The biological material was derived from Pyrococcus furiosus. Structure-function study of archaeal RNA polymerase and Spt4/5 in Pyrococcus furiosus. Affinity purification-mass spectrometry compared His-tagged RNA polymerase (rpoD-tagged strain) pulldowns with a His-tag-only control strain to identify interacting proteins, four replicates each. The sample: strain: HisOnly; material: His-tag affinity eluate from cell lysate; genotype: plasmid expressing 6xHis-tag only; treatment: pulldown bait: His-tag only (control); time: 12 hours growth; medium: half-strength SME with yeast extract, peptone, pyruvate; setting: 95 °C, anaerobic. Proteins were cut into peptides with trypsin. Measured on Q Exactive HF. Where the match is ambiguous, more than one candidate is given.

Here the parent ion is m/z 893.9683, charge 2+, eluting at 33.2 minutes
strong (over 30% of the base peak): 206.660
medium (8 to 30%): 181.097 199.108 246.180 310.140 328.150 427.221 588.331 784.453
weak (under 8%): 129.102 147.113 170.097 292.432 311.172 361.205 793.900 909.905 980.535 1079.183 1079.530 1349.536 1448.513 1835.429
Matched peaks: y1 = 147.113; y2 = 246.180; y3 = 361.205; y5 = 588.331; y7 = 784.453; y14++ = 793.900; y1-H2O = 129.102; internal-PTE-H2O = 310.140; internal-PVN = 311.172; internal-PTE = 328.150
Likeliest peptide: ISPTEVQM(ox)TPVNIDVK (very likely)
PTMs: oxidation on M8
Monoisotopic mass: 1785.9183 Da
Bond coverage: 6 of 15
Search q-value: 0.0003
Protein match: Ribose-phosphate pyrophosphokinase (prs, Q8U458)
Species: Pyrococcus furiosus
Neutral mass: 1785.922 Da
Order not fixed by the main ion series: I1-S2, P3-T9, P10-V11, N12-I13